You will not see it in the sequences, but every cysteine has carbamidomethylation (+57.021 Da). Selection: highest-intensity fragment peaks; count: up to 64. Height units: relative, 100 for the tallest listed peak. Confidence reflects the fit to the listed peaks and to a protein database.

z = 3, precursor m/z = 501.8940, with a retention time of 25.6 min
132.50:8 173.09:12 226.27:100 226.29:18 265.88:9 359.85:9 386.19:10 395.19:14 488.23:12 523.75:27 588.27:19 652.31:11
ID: EAQEAADEAERER 0.90
Modified residues: none | Calculated monoisotopic mass: 1502.6597 Da | Error: +0.3 ppm | Explained intensity: 42% | Neutral mass: 1502.660 Da | Order not shown by the fragments: E1-A2, A6-D7, E8-R13
Ions assigned: 395.19 [y6(2+)] | 488.23 [y8(2+) +AD] | 523.75 [y9(2+) +A] | 588.27 [y10(2+) +E] | 652.31 [y11(2+) +Q] | 386.19 [y6-18(2+)] | 173.09 [a2]

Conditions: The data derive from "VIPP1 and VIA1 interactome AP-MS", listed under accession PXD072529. Organisms in this study: Synechocystis sp. PCC 6803 and Chlamydomonas reinhardtii. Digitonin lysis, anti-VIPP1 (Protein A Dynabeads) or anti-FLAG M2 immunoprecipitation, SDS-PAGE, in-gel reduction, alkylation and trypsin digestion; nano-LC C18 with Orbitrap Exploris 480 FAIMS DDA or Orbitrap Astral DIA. Sample conditions: extract: co-immunoprecipitation eluate, in-gel trypsin digest. Digested with trypsin. How were the ions fragmented? By HCD.